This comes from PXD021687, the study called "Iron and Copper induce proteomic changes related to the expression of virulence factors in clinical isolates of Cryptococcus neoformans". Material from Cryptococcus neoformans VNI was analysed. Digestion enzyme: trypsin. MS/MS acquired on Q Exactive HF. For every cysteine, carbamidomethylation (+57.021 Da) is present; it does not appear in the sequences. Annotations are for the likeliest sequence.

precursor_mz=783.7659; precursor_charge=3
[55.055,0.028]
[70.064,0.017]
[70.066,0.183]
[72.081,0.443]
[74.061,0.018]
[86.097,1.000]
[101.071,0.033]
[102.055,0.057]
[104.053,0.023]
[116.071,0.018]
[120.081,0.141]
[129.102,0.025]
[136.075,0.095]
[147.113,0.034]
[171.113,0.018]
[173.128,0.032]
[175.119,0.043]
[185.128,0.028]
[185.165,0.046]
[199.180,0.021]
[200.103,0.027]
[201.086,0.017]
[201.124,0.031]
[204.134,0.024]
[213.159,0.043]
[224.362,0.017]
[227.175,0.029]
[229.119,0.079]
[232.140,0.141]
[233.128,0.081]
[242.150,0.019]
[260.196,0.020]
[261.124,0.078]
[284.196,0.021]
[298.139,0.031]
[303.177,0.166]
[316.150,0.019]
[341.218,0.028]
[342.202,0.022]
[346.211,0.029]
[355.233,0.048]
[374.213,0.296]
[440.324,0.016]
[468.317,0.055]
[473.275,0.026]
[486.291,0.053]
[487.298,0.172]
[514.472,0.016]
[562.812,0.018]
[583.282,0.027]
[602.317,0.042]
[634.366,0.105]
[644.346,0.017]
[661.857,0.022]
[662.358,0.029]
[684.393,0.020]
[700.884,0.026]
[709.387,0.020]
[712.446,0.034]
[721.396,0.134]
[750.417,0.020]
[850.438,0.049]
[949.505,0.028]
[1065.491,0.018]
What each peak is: y1 +R at 175.12; y2 +G at 232.14; y3 +A at 303.18; y4 +A at 374.21; y5 +L at 487.30; y6 +F at 634.37; y7 +S at 721.40; y8 +E at 850.44; y9 +V at 949.51; y12^2+ +PYL at 661.86; b2 +LG at 171.11; b3 +L at 284.20; b4 +A at 355.23; b5 +L at 468.32; b7 +SE at 684.39; y13-H2O^2+ at 709.39; a5 at 440.32; internal LS-CO at 173.13; internal LA at 185.13; internal LV-CO at 185.17; internal AAG at 200.10; internal LS at 201.12; internal LV at 213.16; internal VE at 229.12; internal PY-CO at 233.13; internal GLA at 242.15; internal PY at 261.12; internal VES-H2O at 298.14; internal VES at 316.15; internal LVE at 342.20; internal PYLV at 473.28; internal PYLVE at 602.32; imm P at 70.07; imm V at 72.08; imm T at 74.06; imm L/I at 86.10; imm E at 102.06; imm F at 120.08; imm Y at 136.08; y12^2+ isotope at 662.36
Assignment: LGLALSETEIPYLVESFLAAGR
ID confidence: 0.90
Also possible: nothing close
PTMs: none
Error: +5.6 ppm
Matched intensity: 87%
Protein's organism: Cryptococcus neoformans
Observed mass: 2348.276 Da